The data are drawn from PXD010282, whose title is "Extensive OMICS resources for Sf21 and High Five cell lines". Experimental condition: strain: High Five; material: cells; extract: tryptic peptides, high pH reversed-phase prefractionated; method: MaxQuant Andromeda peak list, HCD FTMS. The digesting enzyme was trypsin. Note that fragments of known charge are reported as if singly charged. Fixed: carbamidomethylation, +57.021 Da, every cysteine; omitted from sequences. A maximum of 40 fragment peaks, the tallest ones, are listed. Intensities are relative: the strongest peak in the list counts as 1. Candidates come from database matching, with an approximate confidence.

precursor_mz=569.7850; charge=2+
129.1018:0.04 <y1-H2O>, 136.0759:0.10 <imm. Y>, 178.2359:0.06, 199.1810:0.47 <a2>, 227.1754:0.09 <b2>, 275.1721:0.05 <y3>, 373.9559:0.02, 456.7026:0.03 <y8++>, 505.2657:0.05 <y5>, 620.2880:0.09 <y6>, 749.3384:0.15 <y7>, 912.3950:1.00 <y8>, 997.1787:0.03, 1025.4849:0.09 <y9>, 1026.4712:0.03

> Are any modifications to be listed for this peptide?
No, there is none to report.

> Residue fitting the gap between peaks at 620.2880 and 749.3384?
The two peaks differ by 129.0504; this matches glutamate (E), residue mass 129.0426.

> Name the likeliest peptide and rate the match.
LIYEDTEGAK
Estimated confidence: 99%

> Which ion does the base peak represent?
At m/z 912.3950 the ion is y8, which denotes the last 8 residues (YEDTEGAK), charge 1+.